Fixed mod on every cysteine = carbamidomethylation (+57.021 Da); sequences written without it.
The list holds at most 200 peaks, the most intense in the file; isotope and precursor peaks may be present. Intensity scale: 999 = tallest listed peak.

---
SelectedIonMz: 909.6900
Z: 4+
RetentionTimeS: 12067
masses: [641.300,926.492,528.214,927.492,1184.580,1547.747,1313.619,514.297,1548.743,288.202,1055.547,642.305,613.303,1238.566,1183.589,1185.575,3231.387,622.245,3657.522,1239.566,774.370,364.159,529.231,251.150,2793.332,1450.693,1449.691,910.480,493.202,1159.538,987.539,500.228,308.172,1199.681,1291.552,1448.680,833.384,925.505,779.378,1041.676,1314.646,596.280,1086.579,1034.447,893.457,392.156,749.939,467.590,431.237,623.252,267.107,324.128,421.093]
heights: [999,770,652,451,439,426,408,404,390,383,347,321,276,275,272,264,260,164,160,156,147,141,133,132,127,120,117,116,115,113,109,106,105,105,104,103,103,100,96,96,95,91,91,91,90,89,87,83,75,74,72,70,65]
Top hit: FGGEHIPNSPFHVLACDPLPHEEEPSEVPQ[Deamidated]LR - 90%
PTMs: deamidation on Q30 | Elemental formula: C162H239N43O51S | Calculated mass: 3634.7151 Da | Error: +4.3 ppm | Cleavages seen: 11 of 31 | From protein: Filamin-C (FLNC, Q14315) | Measured neutral mass: 3634.731 Da
Fragment matches:
- 641.300: b6
- 926.492: y8
- 528.214: b5
- 927.492: y8 M+1
- 1184.580: y10
- 1547.747: y13
- 1313.619: y11
- 514.297: y4
- 1548.743: y13 M+1
- 288.202: y2
- 1055.547: y9
- 642.305: b6 M+1
- 1185.575: y10 M+1
- 622.245: PHEEE internal
- 774.370: y13++
- 364.159: PHE internal
- 251.150: HI internal
- 1450.693: y12
- 1449.691: y25++
- 493.202: PHEE internal
- 500.228: a5
- 623.252: PHEEE internal M+1
- 267.107: EH internal
- 324.128: GEH internal

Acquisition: Sample source (organism): Homo sapiens. The peptides result from digestion with trypsin. Fragmented using HCD.